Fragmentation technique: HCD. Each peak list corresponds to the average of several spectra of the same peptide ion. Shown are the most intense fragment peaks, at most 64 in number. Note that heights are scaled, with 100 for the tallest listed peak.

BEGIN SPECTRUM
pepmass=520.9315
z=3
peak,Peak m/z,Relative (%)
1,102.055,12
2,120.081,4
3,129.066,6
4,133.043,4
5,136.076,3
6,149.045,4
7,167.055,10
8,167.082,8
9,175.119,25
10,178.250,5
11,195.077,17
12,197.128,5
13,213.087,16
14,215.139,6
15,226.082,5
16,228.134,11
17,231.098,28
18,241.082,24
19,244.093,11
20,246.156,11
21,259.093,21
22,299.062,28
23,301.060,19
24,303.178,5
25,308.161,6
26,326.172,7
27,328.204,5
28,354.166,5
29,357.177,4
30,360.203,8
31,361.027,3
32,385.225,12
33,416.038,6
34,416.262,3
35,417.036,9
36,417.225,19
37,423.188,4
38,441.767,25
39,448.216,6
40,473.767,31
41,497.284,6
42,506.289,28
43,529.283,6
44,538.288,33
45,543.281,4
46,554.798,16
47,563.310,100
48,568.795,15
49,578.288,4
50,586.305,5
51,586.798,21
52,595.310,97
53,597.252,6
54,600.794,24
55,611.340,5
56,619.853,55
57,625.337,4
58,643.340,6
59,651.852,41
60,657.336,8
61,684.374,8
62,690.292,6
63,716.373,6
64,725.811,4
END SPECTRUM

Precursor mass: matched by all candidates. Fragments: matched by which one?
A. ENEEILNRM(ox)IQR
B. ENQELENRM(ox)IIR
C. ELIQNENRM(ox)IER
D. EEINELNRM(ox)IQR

D, sequence EEINELNRM(ox)IQR. Matches among the b and y ions: 9 for A, 4 for B, 2 for C and 11 for D.

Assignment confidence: 99%
Peak assignments: [(175.119, "y1"), (303.178, "y2"), (416.262, "y3"), (360.203, "y5++"), (417.225, "y6++"), (473.767, "y7++"), (538.288, "y8++"), (595.310, "y9++"), (651.852, "y10++"), (716.373, "y11++"), (259.093, "b2"), (328.204, "y5-CH4SO++"), (385.225, "y6-CH4SO++"), (441.767, "y7-CH4SO++"), (506.289, "y8-CH4SO++"), (529.283, "y8-H2O++"), (563.310, "y9-CH4SO++"), (586.305, "y9-H2O++"), (586.798, "y9-NH3++"), (619.853, "y10-CH4SO++"), (643.340, "y10-NH3++"), (684.374, "y11-CH4SO++"), (241.082, "b2-H2O"), (354.166, "b3-H2O"), (597.252, "b5-H2O"), (102.055, "a1"), (231.098, "a2"), (226.082, "internal NE-H2O"), (228.134, "internal IN"), (244.093, "internal NE"), (357.177, "internal EIN")]